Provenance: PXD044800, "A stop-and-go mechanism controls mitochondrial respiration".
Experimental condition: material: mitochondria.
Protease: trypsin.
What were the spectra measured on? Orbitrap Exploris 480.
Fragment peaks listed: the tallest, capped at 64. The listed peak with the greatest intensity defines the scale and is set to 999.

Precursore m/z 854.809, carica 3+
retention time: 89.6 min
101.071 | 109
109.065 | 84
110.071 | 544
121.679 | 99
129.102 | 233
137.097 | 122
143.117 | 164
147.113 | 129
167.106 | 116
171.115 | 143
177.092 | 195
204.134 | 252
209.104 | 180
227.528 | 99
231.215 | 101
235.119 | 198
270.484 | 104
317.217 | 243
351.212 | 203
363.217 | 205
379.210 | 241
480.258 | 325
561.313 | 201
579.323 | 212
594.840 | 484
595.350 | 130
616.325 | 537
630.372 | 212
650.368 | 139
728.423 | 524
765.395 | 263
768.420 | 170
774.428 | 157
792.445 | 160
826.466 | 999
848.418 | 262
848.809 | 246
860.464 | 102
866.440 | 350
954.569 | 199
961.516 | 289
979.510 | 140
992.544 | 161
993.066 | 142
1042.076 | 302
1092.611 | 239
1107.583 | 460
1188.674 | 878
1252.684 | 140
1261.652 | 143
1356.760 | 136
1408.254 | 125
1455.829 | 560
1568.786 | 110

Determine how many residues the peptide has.
Its length is 25 residues.

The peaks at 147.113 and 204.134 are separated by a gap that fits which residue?
The step is 57.021; glycine (G) has residue mass 57.021 and matches it.

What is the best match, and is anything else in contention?
AVAHTVADTLQPGLPHKPLPSDLGK
Est. probability: 0.99
Competing matches: none found

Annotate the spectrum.
101.071: immonium Q; 110.071: immonium H; 129.102: y1-H2O; 143.117: a2; 147.113: y1; 171.115: b2; 204.134: y2; 209.104: int(AH); 235.119: int(PH); 317.217: y3; 351.212: a4; 379.210: b4; 480.258: b5; 561.313: b6-H2O; 579.323: b6; 594.840: y11++; 616.325: y6; 630.372: int(PGLPHK); 650.368: b7; 728.423: y14++; 765.395: b8; 774.428: y22+++; 792.445: y15++; 826.466: y8; 848.418: b9-H2O; 848.809: precursor-H2O+++; 860.464: b17-NH3++; 866.440: b9; 954.569: y9; 961.516: b10-H2O; 979.510: b10; 992.544: y19++; 1042.076: y20++; 1092.611: y21++; 1107.583: b11; 1188.674: y11; 1261.652: b13; 1455.829: y14